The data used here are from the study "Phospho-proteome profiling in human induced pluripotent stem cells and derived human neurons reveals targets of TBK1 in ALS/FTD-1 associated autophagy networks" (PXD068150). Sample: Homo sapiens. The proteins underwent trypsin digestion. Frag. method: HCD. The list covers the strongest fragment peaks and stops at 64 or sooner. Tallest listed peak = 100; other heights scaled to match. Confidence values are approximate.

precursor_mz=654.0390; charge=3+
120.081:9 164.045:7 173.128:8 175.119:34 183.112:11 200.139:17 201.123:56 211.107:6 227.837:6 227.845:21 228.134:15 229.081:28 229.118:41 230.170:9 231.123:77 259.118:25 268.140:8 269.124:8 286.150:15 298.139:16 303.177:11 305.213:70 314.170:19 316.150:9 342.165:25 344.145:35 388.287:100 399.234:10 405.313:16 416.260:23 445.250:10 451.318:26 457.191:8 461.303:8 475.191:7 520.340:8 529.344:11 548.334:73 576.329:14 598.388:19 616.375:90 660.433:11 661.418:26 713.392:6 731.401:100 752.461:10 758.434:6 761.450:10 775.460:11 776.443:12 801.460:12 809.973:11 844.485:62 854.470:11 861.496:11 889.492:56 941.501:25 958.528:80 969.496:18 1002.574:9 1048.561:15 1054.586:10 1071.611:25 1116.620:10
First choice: (ac)-ADLDK(tmtpro)LNIDSIIQR [0.99]
Modifications: acetylation on the N-terminus and a TMTpro tag on K5
Formula: C79[13C]7H147N21[15N]2O28
Calculated monoisotopic mass: 1959.0961 Da
Precursor mass error: -0.5 ppm
Intensity explained: 73%
Bonds covered: 12 of 13
Protein: Serine/threonine-protein phosphatase PP1-gamma catalytic subunit (PPP1CC, P36873)
Position in protein: 2-15
Observed mass: 1959.095 Da
Marked peaks: internal SI-CO at 173.13, y_1 at 175.12, internal SI-H2O at 183.11, internal LN-CO at 200.14, internal SI at 201.12, internal LN at 228.13, b_2 at 229.08, internal DL at 229.12, y_2-NH3 at 286.15, internal IDS-H2O at 298.14, y_2 at 303.18, whole tag at 305.21, a_3 at 314.17, internal IDS at 316.15, b_3 at 342.17, internal DLD at 344.15, y_3-NH3 at 399.23, y_3 at 416.26, b_5 2+ at 445.25, b_4 at 457.19, internal DK(tmtpro)-CO at 520.34, y_4 at 529.34, internal DK(tmtpro) at 548.33, y_5 at 616.38, internal K(tmtpro)LN at 660.43, internal LDK(tmtpro) at 661.42, y_6-H2O at 713.39, y_6 at 731.40, y_10 2+ at 752.46, internal DK(tmtpro)LN at 775.46, internal DLDK(tmtpro) at 776.44, y_11-NH3 2+ at 801.46, y_11 2+ at 809.97, y_7 at 844.49, a_5 at 861.50, b_5 at 889.49, y_8-NH3 at 941.50, y_8 at 958.53, b_6 at 1002.57, y_9-NH3 at 1054.59, y_9 at 1071.61, b_7 at 1116.62